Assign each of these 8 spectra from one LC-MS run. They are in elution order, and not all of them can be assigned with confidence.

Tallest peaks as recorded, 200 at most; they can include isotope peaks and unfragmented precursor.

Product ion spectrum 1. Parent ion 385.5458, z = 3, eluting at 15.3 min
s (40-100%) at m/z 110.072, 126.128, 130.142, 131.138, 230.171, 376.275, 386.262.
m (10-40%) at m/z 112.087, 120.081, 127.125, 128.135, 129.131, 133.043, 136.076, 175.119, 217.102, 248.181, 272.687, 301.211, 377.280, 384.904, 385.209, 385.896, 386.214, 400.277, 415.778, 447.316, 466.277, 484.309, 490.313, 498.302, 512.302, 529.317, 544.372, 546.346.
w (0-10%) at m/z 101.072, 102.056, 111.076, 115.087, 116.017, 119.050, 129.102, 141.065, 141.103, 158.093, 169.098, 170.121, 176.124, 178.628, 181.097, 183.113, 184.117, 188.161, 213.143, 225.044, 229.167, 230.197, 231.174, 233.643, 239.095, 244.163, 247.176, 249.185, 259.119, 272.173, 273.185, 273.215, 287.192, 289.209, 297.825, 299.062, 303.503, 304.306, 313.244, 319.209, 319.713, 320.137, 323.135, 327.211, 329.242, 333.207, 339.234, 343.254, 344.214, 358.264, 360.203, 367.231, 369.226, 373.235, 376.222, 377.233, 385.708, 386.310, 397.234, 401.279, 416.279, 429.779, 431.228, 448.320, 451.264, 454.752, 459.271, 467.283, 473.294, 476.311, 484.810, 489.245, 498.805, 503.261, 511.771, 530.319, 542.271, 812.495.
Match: (tmt)-AVEC(cam)PPPR - 90%
PTMs: a TMT 6/10/11-plex tag on the N-terminus and carbamidomethylation on C4
Molecular formula: C47[13C]4H84N13[15N]O14S
Precursor mass error: +3.4 ppm
Backbone bonds with an ion: 7 of 7
Annotation: y1 175.119, y2 272.173, y3 369.226, y4 466.277, y4++ 233.643, b1 301.211, b2 400.277, b3 529.317, y1-NH3 158.093, a1 273.215, imm(E) 102.056, imm(R-NH3) 112.087, imm(C(cam)) 133.043, whole tag 230.171, reporter ion 126.128, reporter ion 127.125, reporter ion 128.135, reporter ion 129.131, reporter ion 130.142, reporter ion 131.138, y1 isotope 176.124, whole tag isotope 231.174, b2 isotope 401.279, y4 isotope 467.283, b3 isotope 530.319

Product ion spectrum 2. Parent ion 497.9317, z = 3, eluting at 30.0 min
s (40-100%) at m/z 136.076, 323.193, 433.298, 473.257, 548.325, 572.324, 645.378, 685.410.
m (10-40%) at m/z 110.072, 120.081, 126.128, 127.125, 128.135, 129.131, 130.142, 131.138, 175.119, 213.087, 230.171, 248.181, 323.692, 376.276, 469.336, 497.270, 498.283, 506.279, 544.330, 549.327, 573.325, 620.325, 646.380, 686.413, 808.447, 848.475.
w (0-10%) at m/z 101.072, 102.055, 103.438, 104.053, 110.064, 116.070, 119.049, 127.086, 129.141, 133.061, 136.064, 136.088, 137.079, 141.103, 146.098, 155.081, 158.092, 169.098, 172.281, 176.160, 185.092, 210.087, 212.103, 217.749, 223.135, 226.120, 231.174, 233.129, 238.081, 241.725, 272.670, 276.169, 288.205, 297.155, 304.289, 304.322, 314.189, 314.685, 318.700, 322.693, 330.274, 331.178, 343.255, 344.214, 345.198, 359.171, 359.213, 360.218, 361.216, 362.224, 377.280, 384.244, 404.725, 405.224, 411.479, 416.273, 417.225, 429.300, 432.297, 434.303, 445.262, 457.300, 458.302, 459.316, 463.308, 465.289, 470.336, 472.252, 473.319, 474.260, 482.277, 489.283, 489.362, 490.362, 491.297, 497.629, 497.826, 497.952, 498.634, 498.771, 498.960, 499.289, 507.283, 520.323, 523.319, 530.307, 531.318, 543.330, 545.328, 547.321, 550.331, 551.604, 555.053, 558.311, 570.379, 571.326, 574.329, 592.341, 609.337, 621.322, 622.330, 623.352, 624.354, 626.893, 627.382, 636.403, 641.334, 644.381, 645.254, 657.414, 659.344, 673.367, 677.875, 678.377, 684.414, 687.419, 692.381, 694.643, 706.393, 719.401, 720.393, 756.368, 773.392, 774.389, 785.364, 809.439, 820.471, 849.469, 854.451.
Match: (tmt)-EFNVNENQLR - 90%
PTMs: a TMT 6/10/11-plex tag on the N-terminus
Molecular formula: C61[13C]4H103N18[15N]O21
Precursor mass error: +3.5 ppm
Backbone bonds with an ion: 8 of 9
Annotation: y1 175.119, y2 288.205, y4 530.307, y5 659.344, y6 773.392, b1 359.213, b2 506.279, b3 620.325, b4 719.401, y1-NH3 158.092, y5-H2O 641.334, y6-NH3 756.368, y7-H2O 854.451, a3 592.341, imm(Q) 101.072, imm(E) 102.055, imm(F) 120.081, whole tag 230.171, reporter ion 126.128, reporter ion 127.125, reporter ion 128.135, reporter ion 129.131, reporter ion 129.141, reporter ion 130.142, reporter ion 131.138, whole tag isotope 231.174, b1 isotope 360.218, b2 isotope 507.283
Probable second peptide in the scan: (tmt)-DQVIYPDGK(tmt), charge 3, m/z 498.29; its peaks: y1 376.276, y2 433.298, b2 473.257, y3 548.325, b3 572.324, y4 645.378, b4 685.410, y5 808.447, b5 848.475

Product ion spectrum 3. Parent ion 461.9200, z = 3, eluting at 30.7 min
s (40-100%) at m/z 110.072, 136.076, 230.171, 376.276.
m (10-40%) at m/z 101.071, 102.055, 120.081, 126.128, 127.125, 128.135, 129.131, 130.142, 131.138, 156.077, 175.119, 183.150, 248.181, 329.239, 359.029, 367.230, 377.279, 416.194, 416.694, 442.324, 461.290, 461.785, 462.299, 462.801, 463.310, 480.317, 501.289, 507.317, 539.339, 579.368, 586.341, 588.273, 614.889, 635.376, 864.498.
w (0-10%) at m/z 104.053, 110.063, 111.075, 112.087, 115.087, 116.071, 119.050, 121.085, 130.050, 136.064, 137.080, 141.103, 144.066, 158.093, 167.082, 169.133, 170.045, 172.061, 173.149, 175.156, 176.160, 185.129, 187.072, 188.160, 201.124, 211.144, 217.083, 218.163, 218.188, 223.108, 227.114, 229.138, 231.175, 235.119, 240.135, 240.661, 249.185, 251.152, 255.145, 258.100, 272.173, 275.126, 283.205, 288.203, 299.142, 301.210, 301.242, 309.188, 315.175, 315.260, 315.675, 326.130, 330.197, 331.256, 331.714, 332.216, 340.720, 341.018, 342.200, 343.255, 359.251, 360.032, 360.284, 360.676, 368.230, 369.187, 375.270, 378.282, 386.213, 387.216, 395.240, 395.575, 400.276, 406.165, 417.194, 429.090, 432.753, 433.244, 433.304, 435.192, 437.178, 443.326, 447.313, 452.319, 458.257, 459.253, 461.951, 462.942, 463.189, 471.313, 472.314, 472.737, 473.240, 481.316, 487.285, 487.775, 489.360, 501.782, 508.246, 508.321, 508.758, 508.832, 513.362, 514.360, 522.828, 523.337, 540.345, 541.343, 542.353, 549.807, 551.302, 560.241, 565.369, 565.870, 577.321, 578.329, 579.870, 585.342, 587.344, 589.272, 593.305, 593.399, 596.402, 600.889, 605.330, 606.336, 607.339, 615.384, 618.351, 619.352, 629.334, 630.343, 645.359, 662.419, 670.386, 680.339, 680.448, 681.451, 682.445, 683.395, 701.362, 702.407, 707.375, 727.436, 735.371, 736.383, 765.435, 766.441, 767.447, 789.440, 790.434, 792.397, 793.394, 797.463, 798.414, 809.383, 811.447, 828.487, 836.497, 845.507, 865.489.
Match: (tmt)-IQDPLSDNPR - 90%
PTMs: a TMT 6/10/11-plex tag on the N-terminus
Molecular formula: C56[13C]4H99N16[15N]O20
Precursor mass error: +1.8 ppm
Backbone bonds with an ion: 8 of 9
Annotation: y1 175.119, y2 272.173, y3 386.213, y5 588.273, y6 701.362, y7 798.414, b1 343.255, b2 471.313, b3 586.341, b4 683.395, y1-NH3 158.093, y2-NH3 255.145, y3-NH3 369.187, a1 315.260, imm(Q) 101.071, imm(R-NH3) 112.087, whole tag 230.171, reporter ion 126.128, reporter ion 127.125, reporter ion 128.135, reporter ion 129.131, reporter ion 130.142, reporter ion 131.138, whole tag isotope 231.175, y3 isotope 387.216, b2 isotope 472.314, b3 isotope 587.344, y5 isotope 589.272

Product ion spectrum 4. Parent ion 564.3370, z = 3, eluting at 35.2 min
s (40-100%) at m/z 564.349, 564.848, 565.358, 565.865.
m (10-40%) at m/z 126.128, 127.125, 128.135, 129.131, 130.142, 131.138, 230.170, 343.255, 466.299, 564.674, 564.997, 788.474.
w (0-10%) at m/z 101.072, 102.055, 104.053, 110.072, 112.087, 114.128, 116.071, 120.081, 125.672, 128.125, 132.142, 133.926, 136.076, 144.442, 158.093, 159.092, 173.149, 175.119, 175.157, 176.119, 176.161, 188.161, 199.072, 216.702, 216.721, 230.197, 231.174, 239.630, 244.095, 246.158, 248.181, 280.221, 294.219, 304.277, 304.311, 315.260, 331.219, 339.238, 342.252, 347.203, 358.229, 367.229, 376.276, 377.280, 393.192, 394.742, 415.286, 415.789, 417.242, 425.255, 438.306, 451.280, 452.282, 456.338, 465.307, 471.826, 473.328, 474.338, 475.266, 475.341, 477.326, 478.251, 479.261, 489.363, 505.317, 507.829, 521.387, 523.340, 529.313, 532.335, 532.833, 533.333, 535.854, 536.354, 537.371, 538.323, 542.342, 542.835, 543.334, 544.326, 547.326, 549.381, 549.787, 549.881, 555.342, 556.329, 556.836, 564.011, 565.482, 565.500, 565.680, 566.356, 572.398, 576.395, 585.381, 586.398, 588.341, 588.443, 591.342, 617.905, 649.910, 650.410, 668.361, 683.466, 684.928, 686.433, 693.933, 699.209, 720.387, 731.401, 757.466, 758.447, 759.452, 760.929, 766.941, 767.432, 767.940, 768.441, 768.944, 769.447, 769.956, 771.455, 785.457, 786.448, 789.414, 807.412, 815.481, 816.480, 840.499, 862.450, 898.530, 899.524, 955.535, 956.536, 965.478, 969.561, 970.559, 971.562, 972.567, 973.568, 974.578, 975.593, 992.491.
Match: (tmt)-K(tmt)LELQVESMR - 90%
PTMs: a TMT 6/10/11-plex tag on the N-terminus and a TMT 6/10/11-plex tag on K1
Molecular formula: C68[13C]8H133N17[15N]2O21S
Precursor mass error: +2.3 ppm
Backbone bonds with an ion: 7 of 9
Annotation: y1 175.119, y3 393.192, y7 862.450, b1++ 294.219, b3++ 415.286, b4++ 471.826, b5++ 535.854, b6++ 585.381, b7++ 649.910, y1-NH3 158.093, b2-NH3++ 342.252, imm(Q) 101.072, imm(E) 102.055, imm(M) 104.053, imm(R-NH3) 112.087, whole tag 230.170, reporter ion 126.128, reporter ion 127.125, reporter ion 128.125, reporter ion 128.135, reporter ion 129.131, reporter ion 130.142, reporter ion 131.138, reporter ion isotope 132.142, whole tag isotope 231.174, b3++ isotope 415.789, b5++ isotope 536.354, b7++ isotope 650.410
Probable second peptide in the scan: (tmt)-TM(ox)LESAGGLIQTAR, charge 3, m/z 564.98; its peaks: y2 246.158, y3 347.203, y4 475.266, b3 591.342, b4 720.387, b5 807.412, y8 815.481, b8 992.491

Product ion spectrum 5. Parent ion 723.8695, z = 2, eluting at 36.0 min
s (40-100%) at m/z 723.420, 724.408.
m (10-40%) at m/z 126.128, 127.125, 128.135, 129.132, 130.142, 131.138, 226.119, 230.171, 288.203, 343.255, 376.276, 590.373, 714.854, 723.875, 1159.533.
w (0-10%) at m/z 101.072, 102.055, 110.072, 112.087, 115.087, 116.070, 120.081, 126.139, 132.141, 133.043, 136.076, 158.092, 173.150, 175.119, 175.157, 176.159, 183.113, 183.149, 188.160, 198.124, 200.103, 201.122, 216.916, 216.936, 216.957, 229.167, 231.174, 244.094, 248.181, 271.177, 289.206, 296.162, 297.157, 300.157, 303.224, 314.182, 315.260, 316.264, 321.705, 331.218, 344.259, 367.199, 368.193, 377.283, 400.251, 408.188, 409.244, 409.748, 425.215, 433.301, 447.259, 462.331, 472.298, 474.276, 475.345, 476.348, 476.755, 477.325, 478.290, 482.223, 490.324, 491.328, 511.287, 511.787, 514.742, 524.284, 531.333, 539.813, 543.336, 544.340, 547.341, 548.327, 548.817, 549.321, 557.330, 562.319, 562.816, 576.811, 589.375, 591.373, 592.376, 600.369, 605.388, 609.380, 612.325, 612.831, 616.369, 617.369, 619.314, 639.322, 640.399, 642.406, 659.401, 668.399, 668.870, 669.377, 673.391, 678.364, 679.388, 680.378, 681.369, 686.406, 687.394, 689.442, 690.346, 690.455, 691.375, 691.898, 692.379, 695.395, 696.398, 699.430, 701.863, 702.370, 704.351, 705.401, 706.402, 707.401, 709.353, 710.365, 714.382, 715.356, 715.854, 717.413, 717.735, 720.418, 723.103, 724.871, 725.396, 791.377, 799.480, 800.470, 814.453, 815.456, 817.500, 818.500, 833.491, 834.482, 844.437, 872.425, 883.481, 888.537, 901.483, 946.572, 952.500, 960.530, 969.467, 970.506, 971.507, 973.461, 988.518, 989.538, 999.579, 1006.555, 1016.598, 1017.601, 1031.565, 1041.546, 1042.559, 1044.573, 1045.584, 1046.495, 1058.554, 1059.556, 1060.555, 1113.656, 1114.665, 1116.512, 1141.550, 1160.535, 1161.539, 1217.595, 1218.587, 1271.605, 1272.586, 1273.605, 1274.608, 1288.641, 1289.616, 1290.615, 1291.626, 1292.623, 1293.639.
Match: (tmt)-TFAC(cam)YTADIR - 99%
PTMs: a TMT 6/10/11-plex tag on the N-terminus and carbamidomethylation on C4
Molecular formula: C61[13C]4H100N15[15N]O19S
Precursor mass error: +4.7 ppm
Backbone bonds with an ion: 8 of 9
Annotation: y1 175.119, y2 288.203, y4 474.276, y9 1116.512, b1 331.218, b2 478.290, b3 549.321, b4 709.353, b5 872.425, b6 973.461, b8 1159.533, y1-NH3 158.092, y2-NH3 271.177, a1 303.224, p-H2O++ 714.854, int(ADI) 300.157, imm(R-NH3) 112.087, imm(F) 120.081, imm(C(cam)) 133.043, imm(Y) 136.076, whole tag 230.171, reporter ion 126.128, reporter ion 127.125, reporter ion 128.135, reporter ion 129.132, reporter ion 130.142, reporter ion 131.138, reporter ion isotope 132.141, whole tag isotope 231.174, y2 isotope 289.206, p-H2O++ isotope 715.356, p-H2O++ 2nd isotope 715.854, b8 isotope 1160.535, b8 2nd isotope 1161.539
Probable second peptide in the scan: (tmt)-IEAVGDSSAPQAQVDVK(tmt), charge 3, m/z 724.74; its peaks: y1 376.276, b2 472.298, y2 475.345, b3 543.336, y3 590.373, b4 642.406, y4 689.442, b6 814.453, y5 817.500, y6 888.537, b7 901.483, b8 988.518, y7 1016.598, b9 1059.556

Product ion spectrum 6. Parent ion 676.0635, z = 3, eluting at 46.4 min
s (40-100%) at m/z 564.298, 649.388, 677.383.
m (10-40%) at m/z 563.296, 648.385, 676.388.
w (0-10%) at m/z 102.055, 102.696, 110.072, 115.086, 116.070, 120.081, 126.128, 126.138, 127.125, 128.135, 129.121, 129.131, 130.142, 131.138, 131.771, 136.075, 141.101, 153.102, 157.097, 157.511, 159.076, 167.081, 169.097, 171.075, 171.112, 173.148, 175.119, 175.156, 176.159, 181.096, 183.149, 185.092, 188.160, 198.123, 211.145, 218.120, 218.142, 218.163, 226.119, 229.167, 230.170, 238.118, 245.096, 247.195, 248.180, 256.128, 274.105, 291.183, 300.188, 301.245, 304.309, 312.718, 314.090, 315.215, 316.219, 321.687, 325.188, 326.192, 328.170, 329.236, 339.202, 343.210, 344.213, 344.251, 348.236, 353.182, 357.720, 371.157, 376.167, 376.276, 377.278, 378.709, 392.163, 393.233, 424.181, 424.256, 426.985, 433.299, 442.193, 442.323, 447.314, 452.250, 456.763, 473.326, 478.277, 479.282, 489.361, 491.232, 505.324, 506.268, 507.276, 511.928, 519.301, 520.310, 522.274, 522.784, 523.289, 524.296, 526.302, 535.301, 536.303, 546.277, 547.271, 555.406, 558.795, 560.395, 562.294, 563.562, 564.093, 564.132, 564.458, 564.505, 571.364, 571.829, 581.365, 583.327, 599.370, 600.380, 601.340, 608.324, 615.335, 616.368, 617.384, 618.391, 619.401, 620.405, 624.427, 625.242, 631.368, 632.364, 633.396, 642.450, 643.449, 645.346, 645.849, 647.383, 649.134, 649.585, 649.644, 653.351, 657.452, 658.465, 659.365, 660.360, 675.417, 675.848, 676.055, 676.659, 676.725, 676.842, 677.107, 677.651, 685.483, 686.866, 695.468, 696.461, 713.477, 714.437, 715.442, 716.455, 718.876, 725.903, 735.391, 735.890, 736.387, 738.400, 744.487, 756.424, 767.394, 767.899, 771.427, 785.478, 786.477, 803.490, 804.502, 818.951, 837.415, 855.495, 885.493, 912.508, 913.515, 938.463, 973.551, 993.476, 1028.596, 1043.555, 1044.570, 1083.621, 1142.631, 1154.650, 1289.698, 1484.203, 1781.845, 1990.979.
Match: (tmt)-YLLPSPQLGNPGSK(tmt)P - 60%
Annotation: y1 116.070, y2 473.326, y4 617.384, y5 714.437, y5++ 357.720, y7 885.493, b1 393.233, b3 619.401, b4 716.455, b5 803.490, b7 1028.596, y4-H2O 599.370, y4-H2O++ 300.188, b5-H2O 785.478, imm(Y) 136.075, whole tag 230.170, reporter ion 126.128, reporter ion 127.125, reporter ion 128.135, reporter ion 129.131, reporter ion 130.142, reporter ion 131.138, y4 isotope 618.391, b3 isotope 620.405, y5 isotope 715.442, b5-H2O isotope 786.477

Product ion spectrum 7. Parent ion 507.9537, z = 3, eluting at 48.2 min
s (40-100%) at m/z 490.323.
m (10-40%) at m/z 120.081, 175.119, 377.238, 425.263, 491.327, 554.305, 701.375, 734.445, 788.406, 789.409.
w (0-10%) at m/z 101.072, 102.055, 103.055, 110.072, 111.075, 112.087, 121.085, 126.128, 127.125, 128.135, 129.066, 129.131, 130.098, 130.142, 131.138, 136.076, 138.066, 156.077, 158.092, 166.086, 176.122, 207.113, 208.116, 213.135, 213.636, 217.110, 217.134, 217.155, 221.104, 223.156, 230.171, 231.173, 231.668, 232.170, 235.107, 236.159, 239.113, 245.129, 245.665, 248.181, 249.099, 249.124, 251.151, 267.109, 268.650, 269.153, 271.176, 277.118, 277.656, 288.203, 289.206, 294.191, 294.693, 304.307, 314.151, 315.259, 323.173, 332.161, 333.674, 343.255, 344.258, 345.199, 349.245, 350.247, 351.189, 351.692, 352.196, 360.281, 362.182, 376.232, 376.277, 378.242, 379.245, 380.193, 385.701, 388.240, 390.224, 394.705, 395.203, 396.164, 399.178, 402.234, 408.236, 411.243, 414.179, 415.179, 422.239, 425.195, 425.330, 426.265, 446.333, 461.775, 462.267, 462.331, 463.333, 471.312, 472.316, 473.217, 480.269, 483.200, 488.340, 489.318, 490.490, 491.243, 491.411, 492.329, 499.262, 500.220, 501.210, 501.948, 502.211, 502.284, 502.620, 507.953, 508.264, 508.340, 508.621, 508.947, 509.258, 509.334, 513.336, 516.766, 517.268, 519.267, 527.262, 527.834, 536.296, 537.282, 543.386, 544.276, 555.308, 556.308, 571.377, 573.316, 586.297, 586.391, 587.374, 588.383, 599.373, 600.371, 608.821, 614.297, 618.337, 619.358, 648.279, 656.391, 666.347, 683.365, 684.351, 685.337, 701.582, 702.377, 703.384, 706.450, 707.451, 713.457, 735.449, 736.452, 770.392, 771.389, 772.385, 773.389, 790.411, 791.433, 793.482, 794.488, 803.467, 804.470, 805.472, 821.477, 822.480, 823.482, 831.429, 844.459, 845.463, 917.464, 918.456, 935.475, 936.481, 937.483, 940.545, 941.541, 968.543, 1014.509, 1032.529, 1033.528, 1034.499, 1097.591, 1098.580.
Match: (tmt)-FLPFSFEHIR - 99%
PTMs: a TMT 6/10/11-plex tag on the N-terminus
Molecular formula: C72[13C]4H109N16[15N]O16
Precursor mass error: +3.3 ppm
Backbone bonds with an ion: 9 of 9
Annotation: y1 175.119, y2 288.203, y3 425.263, y3++ 213.135, y4 554.305, y4++ 277.656, y5 701.375, y5++ 351.189, y6 788.406, y6++ 394.705, y7 935.475, y8 1032.529, y8++ 516.766, b1 377.238, b2 490.323, b3 587.374, b4 734.445, b5 821.477, b6 968.543, b7 1097.591, y1-NH3 158.092, y2-NH3 271.176, y3-NH3 408.236, y4-H2O 536.296, y4-NH3 537.282, y4-H2O++ 268.650, y5-H2O 683.365, y5-NH3 684.351, y6-H2O 770.392, y6-H2O++ 385.701, y7-H2O 917.464, y7-NH3 918.456, y8-H2O 1014.509, b5-H2O 803.467, b8-H2O++ 608.821, a1 349.245, a2 462.331, a4 706.450, a5 793.482, a6 940.545, p-H2O+++ 501.948, p+++ 507.953, int(FS-CO) 207.113, int(PF-CO) 217.134, int(HI-CO) 223.156, int(FS) 235.107, int(EH-CO) 239.113, int(PF) 245.129, int(EH-H2O) 249.099, int(FE-CO) 249.124, int(HI) 251.151, int(EH) 267.109, int(FE) 277.118, int(PFS-H2O) 314.151, int(PFS) 332.161, int(EHI-H2O) 362.182, int(EHI) 380.193, int(FEH-H2O) 396.164, int(FEH) 414.179, int(SFEH) 501.210, int(FEHI) 527.262, imm(E) 102.055, imm(H) 110.072, imm(R-NH3) 112.087, imm(F) 120.081, whole tag 230.171, reporter ion 126.128, reporter ion 127.125, reporter ion 128.135, reporter ion 129.131, reporter ion 130.142, reporter ion 131.138, imm(H) isotope 111.075, imm(F) isotope 121.085, y1 isotope 176.122, int(FS-CO) isotope 208.116, y3++ isotope 213.636, whole tag isotope 231.173, y4-H2O++ isotope 269.153, y2 isotope 289.206, a1 isotope 350.247, y5++ isotope 351.692, y5++ 2nd isotope 352.196, b1 isotope 378.242, b1 2nd isotope 379.245, y6++ isotope 395.203, int(FEH) isotope 415.179, y3 isotope 426.265, a2 isotope 463.333, b2 isotope 491.327, b2 2nd isotope 492.329, int(SFEH) isotope 502.211, p-H2O+++ isotope 502.284, p-H2O+++ 2nd isotope 502.620, y8++ isotope 517.268, y4 isotope 555.308, y4 2nd isotope 556.308, y5 isotope 702.377, y5 2nd isotope 703.384, a4 isotope 707.451, b4 isotope 735.449, b4 2nd isotope 736.452, y6-H2O isotope 771.389, y6-H2O 2nd isotope 772.385, y6-H2O 3rd isotope 773.389, y6 isotope 789.409, y6 2nd isotope 790.411, a5 isotope 794.488, b5-H2O isotope 804.470, b5-H2O 2nd isotope 805.472, b5 isotope 822.480, b5 2nd isotope 823.482, y7 isotope 936.481, y7 2nd isotope 937.483, a6 isotope 941.541, y8 isotope 1033.528

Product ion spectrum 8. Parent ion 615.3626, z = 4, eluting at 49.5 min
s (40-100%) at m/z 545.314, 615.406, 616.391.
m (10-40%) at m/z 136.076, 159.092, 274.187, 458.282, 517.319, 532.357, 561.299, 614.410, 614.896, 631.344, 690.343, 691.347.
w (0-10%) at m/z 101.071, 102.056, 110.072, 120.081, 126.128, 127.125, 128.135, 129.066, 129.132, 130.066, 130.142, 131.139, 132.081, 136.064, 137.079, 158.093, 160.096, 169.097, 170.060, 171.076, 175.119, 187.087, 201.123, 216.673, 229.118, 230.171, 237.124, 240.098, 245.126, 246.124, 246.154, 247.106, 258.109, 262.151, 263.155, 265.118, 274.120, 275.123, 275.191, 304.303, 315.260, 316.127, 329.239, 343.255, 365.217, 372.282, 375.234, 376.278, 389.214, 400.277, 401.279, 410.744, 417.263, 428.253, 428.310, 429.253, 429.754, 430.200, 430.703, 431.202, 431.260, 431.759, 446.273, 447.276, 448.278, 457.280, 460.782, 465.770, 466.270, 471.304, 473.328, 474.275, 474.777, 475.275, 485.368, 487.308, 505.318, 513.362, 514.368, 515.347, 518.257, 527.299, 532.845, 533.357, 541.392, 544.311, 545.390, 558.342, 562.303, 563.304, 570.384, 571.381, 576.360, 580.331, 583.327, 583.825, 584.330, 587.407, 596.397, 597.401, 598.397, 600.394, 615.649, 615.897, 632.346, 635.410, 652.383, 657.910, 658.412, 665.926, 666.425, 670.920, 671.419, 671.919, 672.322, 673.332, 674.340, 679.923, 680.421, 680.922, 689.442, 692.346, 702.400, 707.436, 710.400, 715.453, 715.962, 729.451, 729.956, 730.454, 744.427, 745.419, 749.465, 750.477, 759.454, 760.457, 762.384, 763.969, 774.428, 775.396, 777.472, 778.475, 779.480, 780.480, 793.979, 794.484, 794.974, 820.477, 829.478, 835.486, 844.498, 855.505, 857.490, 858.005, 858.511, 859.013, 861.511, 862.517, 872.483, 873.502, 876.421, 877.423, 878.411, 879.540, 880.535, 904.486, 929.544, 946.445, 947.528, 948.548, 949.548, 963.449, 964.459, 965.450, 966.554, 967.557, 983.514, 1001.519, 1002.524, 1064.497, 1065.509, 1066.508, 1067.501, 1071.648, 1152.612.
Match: (tmt)-VVLPTRPAPPTVEQILEDVR - 90%
PTMs: a TMT 6/10/11-plex tag on the N-terminus
Molecular formula: C108[13C]4H189N28[15N]O32
Precursor mass error: +2.2 ppm
Backbone bonds with an ion: 12 of 19
Annotation: y1 175.119, y2 274.187, y3 389.214, y4 518.257, y5 631.344, y6 744.427, y7 872.483, y8 1001.519, b1 329.239, b2 428.310, b3 541.392, b11++ 679.923, b12++ 729.451, b13++ 793.979, b14++ 858.005, y1-NH3 158.093, y8-H2O 983.514, b11-H2O++ 670.920, imm(Q) 101.071, imm(E) 102.056, whole tag 230.171, reporter ion 126.128, reporter ion 127.125, reporter ion 128.135, reporter ion 129.132, reporter ion 130.142, reporter ion 131.139, y2 isotope 275.191, y5 isotope 632.346, b11-H2O++ isotope 671.419, b11-H2O++ 2nd isotope 671.919, b11++ isotope 680.421, b11++ 2nd isotope 680.922, b12++ isotope 729.956, b12++ 2nd isotope 730.454, b13++ isotope 794.484, b14++ isotope 858.511, b14++ 2nd isotope 859.013, y8 isotope 1002.524
Probable second peptide in the scan: (tmt)-GLLTYTSWEDALSR, charge 3, m/z 614.33; its peaks: y2 262.151, y3 375.234, b2 400.277, y4 446.273, b3 513.362, y5 561.299, b4 614.410, y6 690.343, b5 777.472, y7 876.421, y8 963.449, y9 1064.497

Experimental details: Sample origin: Rattus norvegicus. Conditions of this sample: material: adenohypophysis; multiplexed conditions: negative control and GnRH (gonadorelin) treated. Protein digestion was performed with trypsin. The instrument was Q Exactive HF, and the fragmentation method was HCD.